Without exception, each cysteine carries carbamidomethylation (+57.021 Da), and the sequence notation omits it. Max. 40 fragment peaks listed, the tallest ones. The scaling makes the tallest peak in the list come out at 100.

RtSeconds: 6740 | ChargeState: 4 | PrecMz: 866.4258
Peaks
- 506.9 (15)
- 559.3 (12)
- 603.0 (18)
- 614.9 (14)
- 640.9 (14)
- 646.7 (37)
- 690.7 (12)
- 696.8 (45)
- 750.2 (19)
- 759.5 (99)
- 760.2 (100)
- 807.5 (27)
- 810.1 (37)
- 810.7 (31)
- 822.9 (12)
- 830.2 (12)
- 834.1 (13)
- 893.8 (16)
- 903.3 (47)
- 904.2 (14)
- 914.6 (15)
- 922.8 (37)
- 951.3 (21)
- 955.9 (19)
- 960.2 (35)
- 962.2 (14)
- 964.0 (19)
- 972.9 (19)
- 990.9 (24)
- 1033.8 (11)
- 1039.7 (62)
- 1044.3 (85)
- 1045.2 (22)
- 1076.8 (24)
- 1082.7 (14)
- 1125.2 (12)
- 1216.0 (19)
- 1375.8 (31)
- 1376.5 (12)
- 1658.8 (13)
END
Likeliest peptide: AFQFVEAHGEVCPANWTPESPTIKPHPTASR selected as M+1, probability 70%; AFQFVEAHGEVCPAN(+0.98)WTPESPTIKPHPTASR, probability 10%; AFQ(+0.98)FVEAHGEVCPANWTPESPTIKPHPTASR, probability 5%
Observed mass: 3461.674 Da (M+1 peak)
Annotated peaks under the best match:
646.7,y12^2
696.8,y19^3
750.2,y20^3
759.5,y14^2
810.1,y15^2
893.8,y8
903.3,y16^2
922.8,b16^2
960.2,y17^2
1216.0,b11
1375.8,b12

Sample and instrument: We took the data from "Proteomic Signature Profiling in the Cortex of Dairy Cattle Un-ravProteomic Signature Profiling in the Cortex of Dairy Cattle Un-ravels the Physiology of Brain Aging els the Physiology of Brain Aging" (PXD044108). Organism: Bos taurus. The sample: material: brain cortex; health: healthy; treatment: aged (16-24 years). The peptides result from digestion with trypsin. For these measurements the instrument was LTQ Orbitrap and fragmentation was done by CID. The fragment scans are low resolution (about ±0.5 m/z).